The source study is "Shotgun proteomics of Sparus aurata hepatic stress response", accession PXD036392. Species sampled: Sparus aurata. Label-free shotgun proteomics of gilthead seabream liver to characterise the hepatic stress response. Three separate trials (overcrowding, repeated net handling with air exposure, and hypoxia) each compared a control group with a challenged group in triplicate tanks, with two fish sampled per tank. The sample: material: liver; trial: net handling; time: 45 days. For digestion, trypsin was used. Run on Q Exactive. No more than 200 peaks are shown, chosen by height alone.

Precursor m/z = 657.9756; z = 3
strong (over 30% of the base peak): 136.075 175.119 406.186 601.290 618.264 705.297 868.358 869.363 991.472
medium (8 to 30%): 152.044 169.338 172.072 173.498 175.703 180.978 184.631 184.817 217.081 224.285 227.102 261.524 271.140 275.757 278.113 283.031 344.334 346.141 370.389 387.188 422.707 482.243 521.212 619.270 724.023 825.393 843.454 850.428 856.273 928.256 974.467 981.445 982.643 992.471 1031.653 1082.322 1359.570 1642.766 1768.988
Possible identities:
1. NGVEHVHAFIYSPDAC(cam)R - 99%
Modifications: carbamidomethylation on C16; Chemical formula: C86H126N26O26S; Precursor mass error: -0.4 ppm; Matched intensity: 49%; Backbone bonds with an ion: 11 of 16; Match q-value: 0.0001; Organism: Sparus aurata; Neutral mass: 1970.905 Da
Peaks accounted for: y7 868.358, y6 705.297, y5 618.264, y7 isotope 869.363, y3 406.186, imm(Y) 136.075, b9 991.472, y1 175.119, b2 172.072, b9 isotope 992.471, y8 981.445, y5 isotope 619.270, y4 521.212, b8++ 422.707, b7++ 387.188, b3 271.140